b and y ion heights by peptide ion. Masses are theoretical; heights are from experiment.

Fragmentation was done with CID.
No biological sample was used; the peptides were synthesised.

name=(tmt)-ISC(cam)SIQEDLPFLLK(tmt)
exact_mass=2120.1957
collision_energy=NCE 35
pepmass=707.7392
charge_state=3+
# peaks
245.184   68 y(2)++
343.254   68 b(1)
375.260   68 y(4)++
376.276   1000 y(1)
423.786   635 y(5)++
430.286   14 b(2)
480.328   54 y(6)++
489.360   757 y(2)
537.842   14 y(7)++
590.317   68 b(3)
602.444   230 y(3)
666.392   68 y(9)++
677.349   54 b(4)
722.934   27 y(10)++
749.512   81 y(4)
790.433   108 b(5)
846.565   689 y(5)
889.982   41 y(13)++
918.492   41 b(6)
959.649   27 y(6)
1047.534   14 b(7)
1074.676   14 y(7)
1162.561   95 b(8)
1275.645   432 b(9)

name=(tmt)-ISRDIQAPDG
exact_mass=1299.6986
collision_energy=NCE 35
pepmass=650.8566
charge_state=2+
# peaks
288.119   70 y(3)
343.254   20 b(1)
359.156   30 y(4)
407.753   10 b(5)++
471.782   70 b(6)++
507.301   420 b(7)++
555.827   40 b(8)++
586.387   10 b(3)
600.299   220 y(6)
613.341   1000 b(9)++
701.414   100 b(4)
814.498   10 b(5)
942.557   50 b(6)
958.459   50 y(9)
1013.594   90 b(7)

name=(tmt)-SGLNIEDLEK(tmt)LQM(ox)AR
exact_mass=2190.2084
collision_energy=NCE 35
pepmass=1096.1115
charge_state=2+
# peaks
843.477   333 b(6)
958.504   1000 b(7)
1071.588   167 b(8)
1200.631   333 b(9)
1233.719   667 y(8)
1348.746   167 y(9)

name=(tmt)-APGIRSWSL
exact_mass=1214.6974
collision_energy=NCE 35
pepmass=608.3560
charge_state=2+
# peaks
219.134   30 y(2)
301.207   370 b(1)
362.737   130 b(5)++
398.260   50 b(2)
406.253   80 b(6)++
455.282   50 b(3)
458.256   30 y(8)++
492.245   20 y(4)
499.293   80 b(7)++
542.809   250 b(8)++
568.366   120 b(4)
648.346   20 y(5)
724.467   10 b(5)
761.430   10 y(6)
818.452   30 y(7)
915.505   1000 y(8)

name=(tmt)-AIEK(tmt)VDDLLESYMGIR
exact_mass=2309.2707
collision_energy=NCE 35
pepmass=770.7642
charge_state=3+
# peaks
301.207   40 b(1)
345.224   20 y(3)
414.291   50 b(2)
450.800   50 b(4)++
476.265   20 y(4)
500.334   50 b(5)++
543.334   70 b(3)
557.847   490 b(6)++
615.361   1000 b(7)++
639.328   20 y(5)
656.316   10 y(11)++
671.903   100 b(8)++
705.850   20 y(12)++
726.360   170 y(6)
728.445   160 b(9)++
792.966   180 b(10)++
836.482   80 b(11)++
855.403   110 y(7)
884.479   100 y(13)++
918.014   40 b(12)++
949.001   60 y(14)++
968.487   90 y(8)
983.534   50 b(13)++
1005.543   100 y(15)++
1012.045   150 b(14)++
1068.587   110 b(15)++
1081.571   350 y(9)
1196.598   260 y(10)
1311.625   30 y(11)
1410.693   10 y(12)

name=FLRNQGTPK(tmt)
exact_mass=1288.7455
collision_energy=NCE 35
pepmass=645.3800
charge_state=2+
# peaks
261.160   37 b(2)
316.202   12 y(4)++
358.696   25 b(6)++
376.276   198 y(1)
380.232   37 y(5)++
417.261   259 b(3)
437.253   12 y(6)++
457.746   12 b(8)++
473.328   1000 y(2)
515.304   198 y(7)++
531.304   148 b(4)
571.846   86 y(8)++
574.376   136 y(3)
659.362   49 b(5)
716.384   74 b(6)
759.456   99 y(5)
817.432   161 b(7)
873.499   333 y(6)
914.484   12 b(8)

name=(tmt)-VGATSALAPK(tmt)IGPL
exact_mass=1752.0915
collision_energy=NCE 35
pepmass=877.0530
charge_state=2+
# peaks
329.239   90 b(1)
386.260   120 b(2)
457.297   130 b(3)
558.345   120 b(4)
645.377   180 b(5)
648.908   20 y(11)++
677.927   940 b(10)++
684.427   10 y(12)++
712.937   30 y(13)++
716.414   420 b(6)
734.469   830 b(11)++
756.518   50 y(5)
762.979   480 b(12)++
811.506   90 b(13)++
829.498   600 b(7)
853.571   1000 y(6)
900.535   730 b(8)
924.608   370 y(7)
1037.692   210 y(8)
1108.729   120 y(9)
1195.761   150 y(10)
1296.809   100 y(11)
1354.846   20 b(10)
1367.846   50 y(12)
1424.867   140 y(13)
1524.951   40 b(12)

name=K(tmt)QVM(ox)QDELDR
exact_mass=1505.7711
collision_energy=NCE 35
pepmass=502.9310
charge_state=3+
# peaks
175.119   102 y(1)
243.666   61 b(2)++
290.146   82 y(2)
293.200   163 b(3)++
366.717   428 b(4)++
388.183   82 y(6)++
403.230   102 y(3)
430.747   265 b(5)++
461.700   510 y(7)++
486.324   1000 b(2)
488.260   469 b(6)++
511.235   286 y(8)++
532.273   143 y(4)
552.781   102 b(7)++
575.264   41 y(9)++
585.392   306 b(3)
609.323   82 b(8)++
647.299   224 y(5)
666.837   102 b(9)++
732.428   82 b(4)
775.358   428 y(6)
922.393   163 y(7)
1021.462   41 y(8)

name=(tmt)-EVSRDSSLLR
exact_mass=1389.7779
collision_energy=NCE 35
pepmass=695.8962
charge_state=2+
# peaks
288.203   30 y(2)
345.693   30 y(6)++
359.213   120 b(1)
401.287   30 y(3)
408.724   50 b(5)++
452.240   20 b(6)++
458.281   90 b(2)
467.259   10 y(8)++
488.319   40 y(4)
495.756   20 b(7)++
516.793   320 y(9)++
545.313   50 b(3)
552.298   90 b(8)++
575.351   1000 y(5)
608.840   250 b(9)++
690.378   30 y(6)
701.414   40 b(4)
816.441   730 b(5)
846.479   10 y(7)
903.473   30 b(6)
933.511   20 y(8)
990.505   20 b(7)
1032.580   60 y(9)
1103.589   60 b(8)
1216.673   270 b(9)

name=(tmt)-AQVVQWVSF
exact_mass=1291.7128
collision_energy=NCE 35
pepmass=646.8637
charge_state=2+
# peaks
253.118   385 y(2)
352.187   231 y(3)
528.334   231 b(3)
538.266   308 y(4)
627.403   462 b(4)
666.325   308 y(5)
755.461   846 b(5)
765.393   77 y(6)
941.541   846 b(6)
1040.609   1000 b(7)